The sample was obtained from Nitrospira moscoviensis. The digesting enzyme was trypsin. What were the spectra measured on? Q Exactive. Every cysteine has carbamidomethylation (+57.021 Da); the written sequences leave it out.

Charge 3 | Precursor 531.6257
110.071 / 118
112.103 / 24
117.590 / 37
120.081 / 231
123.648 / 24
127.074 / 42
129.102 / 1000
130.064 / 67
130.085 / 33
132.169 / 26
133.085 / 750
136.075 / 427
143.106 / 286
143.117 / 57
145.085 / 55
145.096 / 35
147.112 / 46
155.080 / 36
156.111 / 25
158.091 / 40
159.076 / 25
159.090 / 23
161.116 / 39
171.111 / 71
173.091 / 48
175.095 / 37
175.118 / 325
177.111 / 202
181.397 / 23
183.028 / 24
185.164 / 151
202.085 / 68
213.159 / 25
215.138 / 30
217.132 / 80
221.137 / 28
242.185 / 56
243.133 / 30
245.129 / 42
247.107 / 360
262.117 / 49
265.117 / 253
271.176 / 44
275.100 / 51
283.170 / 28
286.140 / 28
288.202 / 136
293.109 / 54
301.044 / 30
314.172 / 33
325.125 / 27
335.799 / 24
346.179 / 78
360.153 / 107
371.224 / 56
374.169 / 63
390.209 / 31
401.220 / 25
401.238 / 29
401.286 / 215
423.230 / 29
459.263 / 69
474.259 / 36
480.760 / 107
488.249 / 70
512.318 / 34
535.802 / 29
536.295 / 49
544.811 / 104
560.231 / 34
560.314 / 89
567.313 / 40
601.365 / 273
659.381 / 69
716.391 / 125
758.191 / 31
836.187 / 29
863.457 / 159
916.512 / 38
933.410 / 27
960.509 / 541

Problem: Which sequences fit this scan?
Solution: EYVIKPFDAELLR
Assignment confidence: confident

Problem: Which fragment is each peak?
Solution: y1 = 175.12; y2 = 288.20; y3 = 401.29; y5 = 601.37; y6 = 716.39; y7 = 863.46; y8 = 960.51; y8(2+) = 480.76; y9(2+) = 544.81; b2 = 293.11; y1-17 = 158.09; y2-17 = 271.18; y4-18 = 512.32; y7-18(2+) = 423.23; y9-18(2+) = 535.80; y9-17(2+) = 536.30; b2-18 = 275.10; b3-18 = 374.17; a2 = 265.12; int(AEL) = 314.17; int(PFD) = 360.15; int(KPFD) = 488.25; int(PFDAE) = 560.23; imm(F) = 120.08; imm(Y) = 136.08

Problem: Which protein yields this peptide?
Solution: Response regulatory domain-containing protein (NITMOv2_4041, A0A0K2GHK2), residues 158 to 170.

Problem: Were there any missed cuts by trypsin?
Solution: No site was missed.

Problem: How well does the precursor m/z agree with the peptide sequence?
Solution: Expected m/z 531.6276; deviation -3.6 ppm.